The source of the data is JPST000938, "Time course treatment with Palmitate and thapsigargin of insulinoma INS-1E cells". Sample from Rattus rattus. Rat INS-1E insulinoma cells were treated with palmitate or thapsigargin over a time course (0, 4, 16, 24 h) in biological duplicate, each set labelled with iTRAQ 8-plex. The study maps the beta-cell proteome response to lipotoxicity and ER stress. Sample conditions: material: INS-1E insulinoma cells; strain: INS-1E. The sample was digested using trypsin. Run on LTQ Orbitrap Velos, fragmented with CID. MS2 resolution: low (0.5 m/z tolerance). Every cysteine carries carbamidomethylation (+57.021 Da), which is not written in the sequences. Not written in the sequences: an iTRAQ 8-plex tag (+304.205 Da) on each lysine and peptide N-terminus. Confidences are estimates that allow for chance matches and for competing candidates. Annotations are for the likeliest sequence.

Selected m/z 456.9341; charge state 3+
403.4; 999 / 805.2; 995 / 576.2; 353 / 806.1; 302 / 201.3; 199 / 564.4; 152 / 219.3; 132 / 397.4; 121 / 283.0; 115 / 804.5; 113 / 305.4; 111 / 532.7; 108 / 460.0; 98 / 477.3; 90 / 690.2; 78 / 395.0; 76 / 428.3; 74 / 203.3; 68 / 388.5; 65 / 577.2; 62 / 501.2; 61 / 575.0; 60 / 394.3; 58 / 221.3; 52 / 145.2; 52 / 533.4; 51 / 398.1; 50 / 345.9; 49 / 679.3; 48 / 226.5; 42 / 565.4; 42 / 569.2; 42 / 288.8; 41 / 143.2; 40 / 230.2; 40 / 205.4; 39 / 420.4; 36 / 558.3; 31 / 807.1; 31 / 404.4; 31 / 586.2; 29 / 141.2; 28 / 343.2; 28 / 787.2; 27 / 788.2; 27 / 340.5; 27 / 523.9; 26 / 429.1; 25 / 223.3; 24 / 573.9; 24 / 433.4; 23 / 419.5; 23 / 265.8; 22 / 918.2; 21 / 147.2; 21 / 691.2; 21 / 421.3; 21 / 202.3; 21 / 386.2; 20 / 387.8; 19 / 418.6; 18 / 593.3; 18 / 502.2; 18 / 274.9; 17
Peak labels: 564.4 [y2 +IK] | 283.0 [y2(2+)] | 679.3 [y3 +D] | 397.4 [y4(2+) +N] | 477.3 [b2 +DG] | 576.2 [b3 +V] | 690.2 [b4 +N] | 805.2 [b5 +D] | 403.4 [b5(2+)] | 460.0 [b6(2+) +I] | 558.3 [b3-H2O] | 565.4 [y2 M+1] | 577.2 [b3 M+1] | 691.2 [b4 M+1] | 806.1 [b5 M+1]
Peptide matches:
1. DGVNDIK | 99%
Calculated mass: 1367.7870 Da | Precursor mass error: -4.8 ppm | Backbone bonds with an ion: 5 of 6 | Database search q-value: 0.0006 | Source protein: cAMP-dependent protein kinase catalytic subunit beta (Prkacb, Q05759) | Position in protein: 270-276 | Observed mass: 1367.780 Da | Residues whose order the peaks leave open: D1-G2